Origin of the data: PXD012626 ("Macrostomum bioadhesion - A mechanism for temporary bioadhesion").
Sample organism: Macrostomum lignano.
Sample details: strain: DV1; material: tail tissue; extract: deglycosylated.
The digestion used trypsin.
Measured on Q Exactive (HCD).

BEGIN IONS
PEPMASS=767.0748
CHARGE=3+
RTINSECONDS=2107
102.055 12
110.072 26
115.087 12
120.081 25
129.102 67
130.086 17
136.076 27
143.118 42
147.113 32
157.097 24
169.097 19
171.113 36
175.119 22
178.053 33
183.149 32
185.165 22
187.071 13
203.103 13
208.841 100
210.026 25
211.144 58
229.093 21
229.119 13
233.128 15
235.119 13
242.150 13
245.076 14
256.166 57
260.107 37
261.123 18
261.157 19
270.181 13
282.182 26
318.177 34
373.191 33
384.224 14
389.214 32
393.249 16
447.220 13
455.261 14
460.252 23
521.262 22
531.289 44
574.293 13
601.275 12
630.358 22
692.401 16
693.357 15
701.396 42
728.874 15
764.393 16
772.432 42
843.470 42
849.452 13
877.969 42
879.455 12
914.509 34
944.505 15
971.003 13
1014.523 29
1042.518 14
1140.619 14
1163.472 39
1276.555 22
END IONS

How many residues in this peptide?
Number of residues: 24.

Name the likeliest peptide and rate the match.
LPAPHEKPLSDEAAAAAVAAAGNK - 0.99

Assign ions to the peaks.
147.113: y1
261.157: y2
318.177: y3
389.214: y4
460.252: y5
531.289: y6
630.358: y7
701.396: y8
772.432: y9
843.470: y10
914.509: y11
211.144: b2
282.182: b3
693.357: b13(2+)
728.874: b14(2+)
764.393: b15(2+)
129.102: y1-H2O
130.086: y1-NH3
183.149: a2
242.150: internal AAV
102.055: immonium E
110.072: immonium H